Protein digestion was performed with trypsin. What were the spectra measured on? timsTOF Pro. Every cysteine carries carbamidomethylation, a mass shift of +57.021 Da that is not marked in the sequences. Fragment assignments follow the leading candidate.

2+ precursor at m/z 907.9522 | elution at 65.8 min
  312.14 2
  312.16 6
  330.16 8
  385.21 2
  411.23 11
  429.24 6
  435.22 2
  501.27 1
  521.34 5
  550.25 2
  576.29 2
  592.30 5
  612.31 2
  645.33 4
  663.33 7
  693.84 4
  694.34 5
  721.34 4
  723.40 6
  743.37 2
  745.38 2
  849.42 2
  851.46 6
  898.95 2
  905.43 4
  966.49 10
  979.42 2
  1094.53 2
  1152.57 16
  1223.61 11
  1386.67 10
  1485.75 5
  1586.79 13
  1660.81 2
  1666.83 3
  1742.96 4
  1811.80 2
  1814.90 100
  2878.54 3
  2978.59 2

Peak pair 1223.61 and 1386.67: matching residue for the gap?
The residue mass of tyrosine (Y) is 163.06, which matches the gap of 163.06.

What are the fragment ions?
y4 = 521.34; y6 +SD = 723.40; y7 +Q = 851.46; y8 +D = 966.49; y9 +W = 1152.57; y10 +A = 1223.61; y10²⁺ = 612.31; y11 +Y = 1386.67; y11²⁺ = 693.84; y12 +V = 1485.75; y12²⁺ = 743.37; y13 +T = 1586.79; b3 +DIT = 330.16; b4 +V = 429.24; b5 +Y = 592.30; b6 +A = 663.33; b7 +W = 849.42; b3-H2O = 312.16; b4-H2O = 411.23; b6-H2O = 645.33; p-H2O²⁺ = 898.95; p = 1814.90; int. TVYA = 435.22; y11²⁺ 13C = 694.34

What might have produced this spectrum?
DITVYAWDQSDKFVK
Match probability: 99%
Alternative assignments: n/a

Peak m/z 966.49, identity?
Identity of m/z 966.49: y8 - the last 8 residues (DQSDKFVK), charge 1+.

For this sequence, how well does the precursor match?
Theory gives m/z 907.9516; the error is then +0.7 ppm.

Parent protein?
Calcyclin-binding protein (EDS130_LOCUS42064, A0A815SLK8, Adineta ricciae), residues 80 to 94; it is shared, with other genes numbering 1.

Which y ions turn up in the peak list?
y4, y6, y7, y8, y9, y10, y11, y12 and y13.